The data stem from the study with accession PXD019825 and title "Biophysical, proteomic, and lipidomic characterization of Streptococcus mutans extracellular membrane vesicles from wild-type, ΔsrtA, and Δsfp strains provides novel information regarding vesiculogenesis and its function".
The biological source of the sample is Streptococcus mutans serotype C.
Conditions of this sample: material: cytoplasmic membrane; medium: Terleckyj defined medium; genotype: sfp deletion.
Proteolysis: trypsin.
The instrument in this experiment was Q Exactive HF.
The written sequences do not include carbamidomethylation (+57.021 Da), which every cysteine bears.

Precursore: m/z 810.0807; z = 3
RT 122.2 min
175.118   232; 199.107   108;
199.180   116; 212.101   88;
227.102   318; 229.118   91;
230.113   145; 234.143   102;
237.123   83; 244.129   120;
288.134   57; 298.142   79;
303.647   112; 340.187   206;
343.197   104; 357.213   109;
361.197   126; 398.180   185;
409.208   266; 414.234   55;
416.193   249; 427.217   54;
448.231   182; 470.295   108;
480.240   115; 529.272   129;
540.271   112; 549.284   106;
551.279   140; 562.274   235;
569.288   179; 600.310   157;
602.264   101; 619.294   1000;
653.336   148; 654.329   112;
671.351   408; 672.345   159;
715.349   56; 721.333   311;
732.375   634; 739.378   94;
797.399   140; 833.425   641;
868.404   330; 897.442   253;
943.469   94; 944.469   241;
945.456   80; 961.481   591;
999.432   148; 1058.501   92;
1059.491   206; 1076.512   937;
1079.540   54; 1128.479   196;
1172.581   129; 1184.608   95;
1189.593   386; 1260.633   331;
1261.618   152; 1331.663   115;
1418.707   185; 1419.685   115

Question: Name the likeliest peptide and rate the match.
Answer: WTQIAAPELSAALDQTIGNSWR - firm

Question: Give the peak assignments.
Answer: {"619.29": "y5+", "1076.51": "y9+", "833.43": "y7+", "732.38": "y6+", "961.48": "y8+", "671.35": "b6+", "1189.59": "y10+", "1260.63": "y11+", "227.10": "int PE", "897.44": "b8+", "416.19": "b3+", "944.47": "y8-NH3+", "562.27": "y4+", "175.12": "y1+", "1059.49": "y9-NH3+", "340.19": "int PEL", "1418.71": "y13+", "398.18": "b3-H2O+", "448.23": "y3+", "569.29": "int PELSAA", "600.31": "b5+", "653.34": "b6-H2O+", "230.11": "int TQ", "529.27": "b4+", "1172.58": "y10-NH3+", "361.20": "y2+", "1331.66": "y12+", "654.33": "b6-NH3+", "199.11": "int PE-CO", "343.20": "int TQI", "602.26": "y5-NH3+", "943.47": "y8-H2O+", "1058.50": "y9-H2O+", "229.12": "int LD", "212.10": "int TQ-H2O", "288.13": "b2+", "715.35": "y6-NH3+", "414.23": "int TQIA", "1079.54": "b10-H2O+", "427.22": "int PELS"}

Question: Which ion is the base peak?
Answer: m/z 619.294 represents y5+, namely the last 5 residues (GNSWR), charge 1+.

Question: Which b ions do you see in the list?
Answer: b2, b3, b4, b5, b6 and b8.

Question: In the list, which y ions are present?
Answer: y1, y2, y3, y4, y5, y6, y7, y8, y9, y10, y11, y12 and y13.